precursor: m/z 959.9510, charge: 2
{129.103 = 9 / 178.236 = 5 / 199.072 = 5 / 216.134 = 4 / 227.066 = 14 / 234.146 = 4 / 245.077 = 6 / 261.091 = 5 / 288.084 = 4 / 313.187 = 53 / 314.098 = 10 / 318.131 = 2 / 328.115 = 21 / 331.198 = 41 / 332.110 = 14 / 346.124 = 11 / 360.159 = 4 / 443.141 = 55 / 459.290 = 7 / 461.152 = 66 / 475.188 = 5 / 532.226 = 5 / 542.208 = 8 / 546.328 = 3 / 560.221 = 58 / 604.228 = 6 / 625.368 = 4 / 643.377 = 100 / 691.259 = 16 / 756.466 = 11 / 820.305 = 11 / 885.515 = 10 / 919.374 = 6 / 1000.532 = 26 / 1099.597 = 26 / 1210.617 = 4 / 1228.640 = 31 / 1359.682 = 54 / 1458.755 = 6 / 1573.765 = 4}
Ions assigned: 129.103 y1-18; 216.134 y2-18; 227.066 b2-18; 234.146 y2; 245.077 b2; 261.091 internal ME; 313.187 y3-18; 314.098 internal DTD-18; 318.131 a3; 328.115 b3-18; 331.198 y3; 332.110 internal DTD; 346.124 b3; 360.159 internal VME; 443.141 b4-18; 459.290 y4; 461.152 b4; 475.188 internal DVME; 532.226 a5; 542.208 b5-18; 546.328 y5; 560.221 b5; 625.368 y6-18; 643.377 y6; 691.259 b6; 756.466 y7; 820.305 b7; 885.515 y8; 919.374 b8; 1000.532 y9; 1099.597 y10; 1210.617 y11-18; 1228.640 y11; 1359.682 y12; 1458.755 y13; 1573.765 y14
Suggested sequence: [Acetyl]-SDTDVMEVDEIPSKPSK (0.99)
Modifications: acetylation on the N-terminus
Molecular formula: C80H131N19O33S
Calculated monoisotopic mass: 1917.8877 Da
Precursor mass error: -0.2 ppm
Share of listed intensity explained: 97%
Cleavages seen: 14 of 16
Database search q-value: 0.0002
Protein match: Replication factor C subunit 2 (LOC113500325, A0A7E5W8B9)
Precursor neutral mass: 1917.887 Da

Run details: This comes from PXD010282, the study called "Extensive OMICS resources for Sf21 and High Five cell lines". The study's record names Spodoptera frugiperda and Trichoplusia ni. Conditions of this sample: strain: High Five; material: cells; extract: tryptic peptides, high pH reversed-phase prefractionated; method: MaxQuant Andromeda peak list, HCD FTMS. Digestion was done with trypsin. The peak lists were processed by MaxQuant, which moves fragments of known charge to their 1+ m/z.